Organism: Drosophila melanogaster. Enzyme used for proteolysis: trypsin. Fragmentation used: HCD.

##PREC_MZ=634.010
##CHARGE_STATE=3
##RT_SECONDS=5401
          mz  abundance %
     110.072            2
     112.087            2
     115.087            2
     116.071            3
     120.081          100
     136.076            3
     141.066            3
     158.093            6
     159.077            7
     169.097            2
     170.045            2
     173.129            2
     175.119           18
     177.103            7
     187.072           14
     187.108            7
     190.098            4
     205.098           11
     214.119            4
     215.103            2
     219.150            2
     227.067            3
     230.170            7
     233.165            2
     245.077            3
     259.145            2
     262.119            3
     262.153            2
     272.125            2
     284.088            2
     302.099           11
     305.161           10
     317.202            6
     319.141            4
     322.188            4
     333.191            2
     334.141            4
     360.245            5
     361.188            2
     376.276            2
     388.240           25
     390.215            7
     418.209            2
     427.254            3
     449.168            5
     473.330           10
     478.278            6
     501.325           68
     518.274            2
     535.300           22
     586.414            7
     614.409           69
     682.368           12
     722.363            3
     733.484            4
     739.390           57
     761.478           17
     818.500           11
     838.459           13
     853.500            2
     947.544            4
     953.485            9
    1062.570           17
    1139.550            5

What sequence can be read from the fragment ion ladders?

The 3+ precursor at m/z 634.010 corresponds to a neutral mass of 1899.008 Da.

Beginning at water plus a proton (19.018), read the y ions from the C-terminus:
y1 175.119: +156.101 = R
y2 322.188: +147.069 = F
y? 478.278: +156.090 = a gap, perhaps R, or G + V
y? 535.300: +57.022 = G
y? 682.368: +147.068 = F
y? 739.390: +57.022 = G
y? 838.459: +99.069 = V
y? 953.485: +115.026 = D
y? 1139.550: +186.065 = a gap, perhaps W, or A + D, or E + G
Step from the last y ion to MH+: 760.47 = a gap, left open

b ions in order from the N-terminus, measured from a proton (1.007):
b1 317.202: +316.195 = S with the terminal +229.16
b2 388.240: +71.038 = A
b3 501.325: +113.085 = L/I
b4 614.409: +113.084 = L/I
b5 761.478: +147.069 = F
b6 818.500: +57.022 = G
b7 947.544: +129.044 = E
b8 1062.570: +115.026 = D

These singly charged ions give only part of the sequence: [+229.1629]-SALLFGEDVGFG[156.090]FR. Each L may be isoleucine.

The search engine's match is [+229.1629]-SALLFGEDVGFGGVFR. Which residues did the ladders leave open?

156.090: GV, 156.090 by calculation
Calculated mass 1899.009 Da; observed 1899.008 Da.

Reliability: confident
Matched peaks:
- immonium F, 120.081
- b4+, 614.409
- b3+, 501.325
- y7+, 739.390
- b2+, 388.240
- y5+, 535.300
- y1+, 175.119
- b5+, 761.478
- b8+, 1062.570
- int(GE), 187.072
- y8+, 838.459
- y6+, 682.368
- int(FG), 205.098
- b6+, 818.500
- int(GED), 302.099
- a3+, 473.330
- y2-NH3+, 305.161
- y9+, 953.485
- a4+, 586.414
- int(FG-CO), 177.103
- intact tag, 230.170
- int(GE-CO), 159.077
- int(DV-CO), 187.108
- y4+, 478.278
- b1+, 317.202
- y1-NH3+, 158.093
- int(FGED), 449.168
- a2+, 360.245
- y11+, 1139.550
- y2+, 322.188
- int(FGE), 334.141
- int(GFGG), 319.141
- int(GGV), 214.119
- a5+, 733.484
- b7+, 947.544
- int(ED-H2O), 227.067
- int(GFG), 262.119
- int(ED), 245.077
- y7-NH3+, 722.363
- int(GED-H2O), 284.088
- immonium R-NH3, 112.087
- y5-NH3+, 518.274
- int(DVG), 272.125
- int(VGFG), 361.188
- int(DV), 215.103